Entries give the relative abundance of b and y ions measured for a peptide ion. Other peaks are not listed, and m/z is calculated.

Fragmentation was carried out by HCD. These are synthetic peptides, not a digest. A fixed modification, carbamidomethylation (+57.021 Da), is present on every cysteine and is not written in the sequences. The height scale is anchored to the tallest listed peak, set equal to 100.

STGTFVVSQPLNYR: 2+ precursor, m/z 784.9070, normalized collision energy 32
```
175.119: 7 "y_1"
189.087: 11 "b_2"
246.108: 3 "b_3"
338.182: 6 "y_2"
347.156: 10 "b_4"
452.225: 7 "y_3"
494.225: 8 "b_5"
565.309: 7 "y_4"
593.293: 8 "b_6"
662.362: 73 "y_5"
692.361: 2 "b_7"
790.421: 19 "y_6"
877.453: 97 "y_7"
976.521: 100 "y_8"
1075.589: 50 "y_9"
1222.658: 25 "y_10"
1323.706: 2 "y_11"
1380.727: 5 "y_12"
```

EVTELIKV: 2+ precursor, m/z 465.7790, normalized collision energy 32
```
118.086: 12 "y_1"
229.118: 11 "b_2"
246.181: 100 "y_2"
330.166: 3 "b_3"
351.723: 7 "y_6(2+)"
359.265: 25 "y_3"
459.209: 3 "b_4"
472.349: 35 "y_4"
572.293: 2 "b_5"
601.392: 21 "y_5"
702.440: 41 "y_6"
801.508: 2 "y_7"
```

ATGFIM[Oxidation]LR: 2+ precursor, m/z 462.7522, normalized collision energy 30
```
173.092: 34 "b_2"
175.119: 11 "y_1"
230.114: 2 "b_3"
274.665: 14 "y_4(2+)"
288.203: 11 "y_2"
348.199: 13 "y_5(2+)"
376.710: 3 "y_6(2+)"
377.182: 3 "b_4"
427.234: 8 "y_7(2+)"
435.238: 43 "y_3"
548.323: 70 "y_4"
695.391: 24 "y_5"
752.412: 100 "y_6"
853.460: 5 "y_7"
```

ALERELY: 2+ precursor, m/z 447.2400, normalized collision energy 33
```
182.081: 40 "y_1"
185.128: 12 "b_2"
295.165: 3 "y_2"
300.161: 1 "b_5(2+)"
411.721: 2 "y_6(2+)"
470.272: 7 "b_4"
580.309: 18 "y_4"
599.315: 33 "b_5"
709.352: 100 "y_5"
712.399: 21 "b_6"
822.436: 19 "y_6"
```

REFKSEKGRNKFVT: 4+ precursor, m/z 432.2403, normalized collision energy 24
```
120.066: 27 "y_1"
286.151: 13 "b_2"
389.216: 13 "y_10(3+)"
433.219: 13 "b_3"
480.937: 20 "y_12(3+)"
503.276: 27 "b_12(3+)"
536.299: 100 "b_13(3+)"
561.314: 7 "b_4"
583.320: 20 "y_10(2+)"
```

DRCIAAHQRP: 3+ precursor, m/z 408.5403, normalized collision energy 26
```
116.071: 12 "y_1"
216.587: 2 "b_3(2+)"
269.148: 93 "y_4(2+)"
272.135: 7 "b_2"
272.172: 12 "y_2"
273.129: 3 "b_4(2+)"
304.667: 22 "y_5(2+)"
308.647: 12 "b_5(2+)"
340.185: 11 "y_6(2+)"
396.727: 3 "y_7(2+)"
400.230: 100 "y_3"
412.695: 15 "b_7(2+)"
432.166: 36 "b_3"
476.743: 12 "y_8(2+)"
537.289: 78 "y_4"
545.250: 43 "b_4"
554.775: 5 "b_9(2+)"
608.326: 55 "y_5"
616.287: 47 "b_5"
679.363: 20 "y_6"
687.324: 75 "b_6"
824.383: 3 "b_7"
```

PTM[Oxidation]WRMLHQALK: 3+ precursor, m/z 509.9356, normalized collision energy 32
```
147.113: 58 "y_1"
199.108: 32 "b_2"
260.197: 25 "y_2"
298.679: 2 "y_5(2+)"
331.234: 19 "y_3"
410.186: 2 "b_6(2+)"
459.293: 13 "y_4"
535.257: 24 "b_8(2+)"
596.352: 11 "y_5"
599.286: 44 "b_9(2+)"
665.350: 61 "y_10(2+)"
691.347: 8 "b_11(2+)"
709.436: 2 "y_6"
715.873: 100 "y_11(2+)"
932.448: 5 "b_7"
1069.507: 4 "b_8"
```

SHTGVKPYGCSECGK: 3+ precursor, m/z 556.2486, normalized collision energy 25
```
147.113: 2 "y_1"
204.134: 3 "y_2"
225.098: 69 "b_2"
326.146: 12 "b_3"
354.195: 2 "b_7(2+)"
364.165: 4 "y_3"
383.167: 1 "b_4"
435.727: 4 "b_8(2+)"
482.236: 6 "b_5"
529.208: 20 "y_9(2+)"
544.253: 6 "b_10(2+)"
580.240: 3 "y_5"
593.255: 8 "y_10(2+)"
610.331: 3 "b_6"
642.789: 2 "y_11(2+)"
652.290: 2 "b_12(2+)"
671.300: 32 "y_12(2+)"
721.824: 100 "y_13(2+)"
740.270: 2 "y_6"
760.816: 2 "b_14(2+)"
797.292: 7 "y_7"
960.355: 3 "y_8"
1057.408: 13 "y_9"
```

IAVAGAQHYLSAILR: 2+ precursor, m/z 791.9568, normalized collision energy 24
```
175.119: 35 "y_1"
185.128: 21 "b_2"
284.197: 27 "b_3"
288.203: 10 "y_2"
355.234: 17 "b_4"
401.287: 7 "y_3"
412.255: 13 "b_5"
456.240: 10 "b_9(2+)"
472.324: 7 "y_4"
483.293: 18 "b_6"
559.356: 33 "y_5"
586.333: 14 "y_10(2+)"
611.351: 23 "b_7"
614.844: 50 "y_11(2+)"
650.362: 100 "y_12(2+)"
672.440: 20 "y_6"
699.896: 81 "y_13(2+)"
735.415: 39 "y_14(2+)"
748.410: 32 "b_8"
835.504: 39 "y_7"
911.473: 11 "b_9"
972.562: 58 "y_8"
1024.557: 14 "b_10"
1100.621: 41 "y_9"
1171.658: 15 "y_10"
1228.680: 59 "y_11"
1295.711: 11 "b_13"
1299.717: 14 "y_12"
1408.795: 7 "b_14"
```

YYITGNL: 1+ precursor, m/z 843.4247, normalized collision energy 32
```
246.145: 20 "y_2"
303.166: 8 "y_3"
327.134: 100 "b_2"
404.214: 17 "y_4"
440.218: 14 "b_3"
517.298: 6 "y_5"
541.266: 6 "b_4"
```